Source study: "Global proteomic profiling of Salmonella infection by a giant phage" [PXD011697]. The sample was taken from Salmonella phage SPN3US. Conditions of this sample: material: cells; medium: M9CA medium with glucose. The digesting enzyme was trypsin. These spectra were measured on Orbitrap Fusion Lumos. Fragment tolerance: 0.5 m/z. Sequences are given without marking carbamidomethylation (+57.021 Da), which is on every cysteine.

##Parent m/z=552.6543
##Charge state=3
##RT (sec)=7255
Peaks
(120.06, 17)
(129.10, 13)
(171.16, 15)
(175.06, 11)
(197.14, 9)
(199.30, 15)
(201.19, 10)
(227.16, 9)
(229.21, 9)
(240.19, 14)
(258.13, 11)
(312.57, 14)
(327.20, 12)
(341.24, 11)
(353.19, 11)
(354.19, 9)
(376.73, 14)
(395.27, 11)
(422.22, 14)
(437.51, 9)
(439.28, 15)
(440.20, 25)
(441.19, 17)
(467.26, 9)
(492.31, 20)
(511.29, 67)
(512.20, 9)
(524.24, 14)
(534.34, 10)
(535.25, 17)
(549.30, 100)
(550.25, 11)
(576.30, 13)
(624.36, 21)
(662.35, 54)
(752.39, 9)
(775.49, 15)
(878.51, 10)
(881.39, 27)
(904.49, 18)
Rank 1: (+26.02)-VNSLALQELLGFVAR
ID confidence: 85%
Modified residues: an acetaldehyde adduct on the N-terminus
Calculated mass: 1654.9406 Da
Matched intensity: 63%
Stretches of unproven order: V1-N2, F12-A14
Fragment matches: imm. F (120.06) | y1 (175.06) | b2 (240.19) | b3 (327.20) | b7++ (376.73) | b4-H2O (422.22) | b4 (440.20) | y4 (492.31) | b5 (511.29) | b5 isotope (512.20) | y5 (549.30) | y5 isotope (550.25) | b6 (624.36) | y6 (662.35) | b7 (752.39) | y7 (775.49) | b8 (881.39) | y8 (904.49)